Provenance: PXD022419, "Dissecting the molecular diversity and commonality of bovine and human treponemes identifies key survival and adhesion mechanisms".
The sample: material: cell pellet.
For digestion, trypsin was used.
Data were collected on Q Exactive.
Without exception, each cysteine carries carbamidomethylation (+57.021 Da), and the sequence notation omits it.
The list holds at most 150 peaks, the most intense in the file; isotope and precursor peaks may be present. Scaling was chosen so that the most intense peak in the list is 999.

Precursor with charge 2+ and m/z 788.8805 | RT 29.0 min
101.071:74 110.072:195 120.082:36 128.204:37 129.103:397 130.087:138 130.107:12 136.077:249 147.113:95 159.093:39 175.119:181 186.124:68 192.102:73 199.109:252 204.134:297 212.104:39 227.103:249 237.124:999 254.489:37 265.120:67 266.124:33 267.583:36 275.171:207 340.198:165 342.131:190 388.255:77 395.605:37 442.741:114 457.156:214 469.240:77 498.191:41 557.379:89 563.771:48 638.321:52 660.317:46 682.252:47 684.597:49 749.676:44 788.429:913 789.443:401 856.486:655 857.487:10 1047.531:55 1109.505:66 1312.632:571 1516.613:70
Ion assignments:
- y_1, 147.113
- y_2, 204.134
- y_3, 275.171
- y_4, 388.255
- y_8, 856.486
- y_12, 1312.632
- b_2, 265.120
- y_1-H2O, 129.103
- y_1-NH3, 130.087
- y_2-H2O, 186.124
- a_2, 237.124
- internal PE-CO, 199.109
- internal PN, 212.104
- internal PE, 227.103
- internal PNK, 340.198
- internal PED, 342.131
- internal PEDD, 457.156
- internal PNKE, 469.240
- Imm-Y, 136.077
- y_1-H2O 13C, 130.107
- y_8 13C, 857.487
Best candidate: TYPEDDPNKELAGK
Match probability: 90%
Mods: none
Formula: C68H105N17O26
Share of listed intensity explained: 64%
Precursor neutral mass: 1575.746 Da